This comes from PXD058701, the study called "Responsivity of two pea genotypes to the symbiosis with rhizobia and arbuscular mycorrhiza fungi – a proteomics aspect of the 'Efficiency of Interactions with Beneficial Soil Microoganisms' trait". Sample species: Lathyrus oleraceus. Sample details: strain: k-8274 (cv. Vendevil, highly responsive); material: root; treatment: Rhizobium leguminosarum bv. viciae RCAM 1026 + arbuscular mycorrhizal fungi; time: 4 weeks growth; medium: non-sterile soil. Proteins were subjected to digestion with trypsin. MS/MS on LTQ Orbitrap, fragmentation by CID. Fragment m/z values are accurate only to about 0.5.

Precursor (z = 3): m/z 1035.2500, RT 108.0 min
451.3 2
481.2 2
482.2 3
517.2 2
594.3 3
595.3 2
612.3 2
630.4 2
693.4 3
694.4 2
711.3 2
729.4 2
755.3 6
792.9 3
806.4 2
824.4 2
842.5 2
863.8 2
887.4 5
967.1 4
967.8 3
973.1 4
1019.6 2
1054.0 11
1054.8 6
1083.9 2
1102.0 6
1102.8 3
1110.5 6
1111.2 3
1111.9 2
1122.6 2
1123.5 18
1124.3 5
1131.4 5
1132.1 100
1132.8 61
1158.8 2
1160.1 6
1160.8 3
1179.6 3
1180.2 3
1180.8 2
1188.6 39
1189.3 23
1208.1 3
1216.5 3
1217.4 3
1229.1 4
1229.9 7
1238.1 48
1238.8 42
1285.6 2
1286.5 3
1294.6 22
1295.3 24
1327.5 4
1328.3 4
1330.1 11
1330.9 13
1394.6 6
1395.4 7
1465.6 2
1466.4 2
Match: STQEAIVLPPWVALAVRPRPGVWEYLR (prob. 90%)
Mods: none
Formula: C146H227N39O36
Theoretical neutral mass: 3102.7131 Da
Explained intensity: 43%
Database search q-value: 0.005
Residues the ladder does not order: S1-E4, P9-E24, Y25-R27
Annotation:
451.3 2 y3+
481.2 2 ?
482.2 3 ?
517.2 2 b5+
594.3 3 ?
595.3 2 ?
612.3 2 b6-H2O+
630.4 2 b6+
693.4 3 ?
694.4 2 ?
711.3 2 b7-H2O+
729.4 2 b7+
755.3 6 ?
792.9 3 ?
806.4 2 ?
824.4 2 ?
842.5 2 b8+
863.8 2 ?
887.4 5 ?
967.1 4 ?
967.8 3 ?
973.1 4 ?
1019.6 2 ?
1054.0 11 ?
1054.8 6 ?
1083.9 2 ?
1102.0 6 ?
1102.8 3 ?
1110.5 6 ?
1111.2 3 ?
1111.9 2 ?
1122.6 2 ?
1123.5 18 y19-NH3++
1124.3 5 ?
1131.4 5 ?
1132.1 100 y19++
1132.8 61 ?
1158.8 2 ?
1160.1 6 ?
1160.8 3 ?
1179.6 3 ?
1180.2 3 ?
1180.8 2 ?
1188.6 39 y20++
1189.3 23 ?
1208.1 3 ?
1216.5 3 ?
1217.4 3 ?
1229.1 4 ?
1229.9 7 ?
1238.1 48 y21++
1238.8 42 ?
1285.6 2 ?
1286.5 3 ?
1294.6 22 y22++
1295.3 24 ?
1327.5 4 ?
1328.3 4 ?
1330.1 11 y23++
1330.9 13 ?
1394.6 6 ?
1395.4 7 ?
1465.6 2 ?
1466.4 2 ?